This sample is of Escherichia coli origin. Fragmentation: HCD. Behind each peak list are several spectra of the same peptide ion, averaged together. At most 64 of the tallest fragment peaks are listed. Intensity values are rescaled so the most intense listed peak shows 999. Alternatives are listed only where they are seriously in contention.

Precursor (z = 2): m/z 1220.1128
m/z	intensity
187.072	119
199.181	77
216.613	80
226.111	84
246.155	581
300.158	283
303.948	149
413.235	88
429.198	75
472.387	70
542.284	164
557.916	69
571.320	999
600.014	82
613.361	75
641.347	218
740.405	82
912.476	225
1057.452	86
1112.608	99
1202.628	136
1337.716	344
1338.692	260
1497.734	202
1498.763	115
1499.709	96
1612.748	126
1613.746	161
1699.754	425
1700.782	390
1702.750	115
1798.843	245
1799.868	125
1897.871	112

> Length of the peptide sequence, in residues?
It has 22 residues.

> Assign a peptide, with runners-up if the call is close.
GEILEVVSDC[+57.0215]PQSINNIPLDAR - 99%

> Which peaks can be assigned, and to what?
m/z 571.32: y5
m/z 246.16: y2
m/z 1699.75: y15
m/z 1700.78: y15 iso1
m/z 1337.72: y12
m/z 300.16: b3
m/z 1798.84: y16
m/z 912.48: y8
m/z 641.35: b6
m/z 1497.73: y13
m/z 542.28: b5
m/z 1613.75: y14 iso1
m/z 1612.75: y14
m/z 1799.87: y16 iso1
m/z 187.07: b2
m/z 1897.87: y17
m/z 1112.61: y10
m/z 413.24: b4
m/z 740.41: b7

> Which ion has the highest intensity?
The peak at m/z 571.320 comes from y5, that is, the last 5 residues (PLDAR), charge 1+.

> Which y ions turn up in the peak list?
y2, y5, y8, y10, y12, y13, y14, y15, y16 and y17.

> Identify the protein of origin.
Putative sulfur carrier protein YedF (yedF, P0AA31), residues 34 to 55.

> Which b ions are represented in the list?
b2, b3, b4, b5, b6 and b7.